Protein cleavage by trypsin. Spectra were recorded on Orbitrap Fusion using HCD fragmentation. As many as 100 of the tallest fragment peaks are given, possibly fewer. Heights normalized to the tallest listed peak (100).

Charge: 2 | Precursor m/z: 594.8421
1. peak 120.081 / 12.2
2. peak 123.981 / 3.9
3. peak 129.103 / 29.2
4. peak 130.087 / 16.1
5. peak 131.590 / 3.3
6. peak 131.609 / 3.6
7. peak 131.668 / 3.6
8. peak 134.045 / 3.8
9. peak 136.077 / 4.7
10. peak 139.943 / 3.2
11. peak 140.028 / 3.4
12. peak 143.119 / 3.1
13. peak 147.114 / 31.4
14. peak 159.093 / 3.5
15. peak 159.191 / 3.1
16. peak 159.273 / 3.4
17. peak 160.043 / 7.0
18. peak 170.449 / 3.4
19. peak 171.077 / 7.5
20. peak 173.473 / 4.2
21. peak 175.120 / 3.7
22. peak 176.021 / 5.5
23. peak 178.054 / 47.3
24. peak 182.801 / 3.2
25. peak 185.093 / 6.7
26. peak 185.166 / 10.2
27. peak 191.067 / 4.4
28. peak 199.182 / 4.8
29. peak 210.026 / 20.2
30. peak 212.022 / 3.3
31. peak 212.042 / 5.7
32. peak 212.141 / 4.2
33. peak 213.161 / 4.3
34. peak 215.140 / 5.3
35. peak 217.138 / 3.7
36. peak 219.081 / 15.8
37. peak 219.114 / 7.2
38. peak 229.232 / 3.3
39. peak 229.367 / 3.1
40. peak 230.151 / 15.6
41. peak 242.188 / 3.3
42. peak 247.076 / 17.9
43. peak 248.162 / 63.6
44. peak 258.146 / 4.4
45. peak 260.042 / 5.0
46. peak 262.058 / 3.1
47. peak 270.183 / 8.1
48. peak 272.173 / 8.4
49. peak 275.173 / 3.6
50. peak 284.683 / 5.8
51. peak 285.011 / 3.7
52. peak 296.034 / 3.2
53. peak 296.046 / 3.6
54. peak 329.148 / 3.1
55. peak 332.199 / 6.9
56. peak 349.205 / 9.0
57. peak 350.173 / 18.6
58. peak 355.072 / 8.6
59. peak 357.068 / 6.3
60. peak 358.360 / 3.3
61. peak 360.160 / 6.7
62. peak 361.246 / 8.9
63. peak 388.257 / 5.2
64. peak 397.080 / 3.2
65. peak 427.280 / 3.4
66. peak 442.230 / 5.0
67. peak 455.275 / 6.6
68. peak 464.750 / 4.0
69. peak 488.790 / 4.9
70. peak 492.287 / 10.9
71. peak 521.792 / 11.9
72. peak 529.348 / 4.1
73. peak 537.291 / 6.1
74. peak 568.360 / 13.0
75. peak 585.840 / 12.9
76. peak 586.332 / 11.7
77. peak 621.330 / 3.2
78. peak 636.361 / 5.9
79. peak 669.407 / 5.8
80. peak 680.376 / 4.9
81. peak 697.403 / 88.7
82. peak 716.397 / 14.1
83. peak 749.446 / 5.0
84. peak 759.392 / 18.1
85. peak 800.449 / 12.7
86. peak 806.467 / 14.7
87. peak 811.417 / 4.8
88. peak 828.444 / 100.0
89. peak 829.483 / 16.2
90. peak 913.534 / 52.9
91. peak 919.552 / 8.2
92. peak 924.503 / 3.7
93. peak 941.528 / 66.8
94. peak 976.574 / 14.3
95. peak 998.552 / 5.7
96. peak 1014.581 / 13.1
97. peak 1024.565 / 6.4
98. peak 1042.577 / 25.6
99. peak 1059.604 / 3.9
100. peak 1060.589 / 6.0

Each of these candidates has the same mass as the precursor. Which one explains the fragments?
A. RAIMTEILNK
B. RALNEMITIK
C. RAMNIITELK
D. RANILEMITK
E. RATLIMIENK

Chosen: D (RANILEMITK).

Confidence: confident
Interpreted peaks:
y1-H2O	129.103
y1-NH3	130.087
y1	147.114
internal-IT	215.140
y2-H2O	230.151
y2	248.162
b5++	284.683
b6++	349.205
y3	361.246
a4	427.280
b4	455.275
y4	492.287
b9++	521.792
b5	568.360
p-H2O++	585.840
p-NH3++	586.332
y5	621.330
a6	669.407
b6-NH3	680.376
b6	697.403
a7	800.449
b7-NH3	811.417
b7	828.444
y7-H2O	829.483
a8	913.534
b8-NH3	924.503
b8	941.528
a9	1014.581
b9-H2O	1024.565
b9	1042.577